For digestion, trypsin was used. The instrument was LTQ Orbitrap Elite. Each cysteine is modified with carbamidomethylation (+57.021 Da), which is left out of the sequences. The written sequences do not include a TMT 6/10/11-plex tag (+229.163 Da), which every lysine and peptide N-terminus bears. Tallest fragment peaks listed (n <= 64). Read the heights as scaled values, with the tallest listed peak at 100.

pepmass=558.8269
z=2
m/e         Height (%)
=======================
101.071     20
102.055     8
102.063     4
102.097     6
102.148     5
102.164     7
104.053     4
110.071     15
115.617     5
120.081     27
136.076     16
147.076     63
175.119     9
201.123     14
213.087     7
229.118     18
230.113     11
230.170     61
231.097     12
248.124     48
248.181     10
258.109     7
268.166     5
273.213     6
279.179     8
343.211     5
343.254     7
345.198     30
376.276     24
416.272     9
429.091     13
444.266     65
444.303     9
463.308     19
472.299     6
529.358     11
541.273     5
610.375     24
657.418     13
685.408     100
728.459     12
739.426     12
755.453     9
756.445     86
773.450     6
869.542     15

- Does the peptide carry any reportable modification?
  None.

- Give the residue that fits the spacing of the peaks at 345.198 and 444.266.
  The residue matching the gap of 99.068 is valine (V), residue mass 99.068.

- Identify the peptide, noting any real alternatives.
  DVIQALTQ [99%]

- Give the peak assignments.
  immonium Q	101.07
y1	147.08
y2-H2O	230.11
intact tag	230.17
y2-NH3	231.10
y2	248.12
b1	345.20
a2	416.27
b2	444.27
a3	529.36
a4	657.42
b4	685.41
b5-NH3	739.43
b5	756.45

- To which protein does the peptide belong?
  AP-3 complex subunit beta (Ap3b2, A0ABK0LE23), residues 1118 to 1125; it is shared, with other genes numbering 1.

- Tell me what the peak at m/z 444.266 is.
  Ion: b2. m/z: 444.266. Corresponds to the first 2 residues (DV), charge 1+.

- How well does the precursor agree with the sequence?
  Theory gives m/z 558.8267; the error is then +0.3 ppm.

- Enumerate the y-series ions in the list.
  y1 and y2.